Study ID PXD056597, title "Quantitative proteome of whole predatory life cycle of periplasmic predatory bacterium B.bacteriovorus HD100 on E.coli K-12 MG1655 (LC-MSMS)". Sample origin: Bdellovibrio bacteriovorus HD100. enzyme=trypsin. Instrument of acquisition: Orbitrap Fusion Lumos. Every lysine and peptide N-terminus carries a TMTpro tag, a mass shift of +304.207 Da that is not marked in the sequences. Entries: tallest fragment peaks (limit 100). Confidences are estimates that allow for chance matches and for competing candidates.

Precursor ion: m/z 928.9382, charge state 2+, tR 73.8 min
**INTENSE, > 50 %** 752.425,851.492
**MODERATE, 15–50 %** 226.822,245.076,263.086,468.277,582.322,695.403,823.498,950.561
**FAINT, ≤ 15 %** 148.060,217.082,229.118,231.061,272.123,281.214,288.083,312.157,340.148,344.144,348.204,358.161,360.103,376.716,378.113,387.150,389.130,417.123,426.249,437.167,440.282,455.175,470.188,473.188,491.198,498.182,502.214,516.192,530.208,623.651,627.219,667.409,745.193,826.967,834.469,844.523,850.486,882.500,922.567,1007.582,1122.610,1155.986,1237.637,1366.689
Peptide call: YNLGVVGDDELDDE
Probability: 0.99
PTMs: only the fixed ones | Formula: C73[13C]7H122N16[15N]2O32 | Calculated monoisotopic mass: 1855.8648 Da | Explained intensity: 78% | Bond coverage: 13 of 13 | Source protein: Regulator protein pilR (pilR, Q6MMW0) | Species: Bdellovibrio bacteriovorus | Precursor neutral mass: 1855.862 Da | Residues whose order the peaks leave open: none
Assignments: 851.49 = b5, 752.43 = b4, 950.56 = b6, 695.40 = b3, 823.50 = a5, 582.32 = b2, 468.28 = b1, 245.08 = y2-H2O, 263.09 = y2, 1237.64 = b9, 417.12 = GDDE internal, 288.08 = GDD internal, 1366.69 = b10, 1122.61 = b8, 440.28 = a1, 473.19 = y4-H2O, 231.06 = DD internal, 387.15 = VGDD internal, 358.16 = DEL internal, 667.41 = a3, 344.14 = LDD internal, 360.10 = y3-H2O, 148.06 = y1, 491.20 = y4, 378.11 = y3, 922.57 = a6, 1007.58 = b7, 834.47 = b5-NH3, 340.15 = DEL-H2O internal, 272.12 = VGD internal, 229.12 = LD internal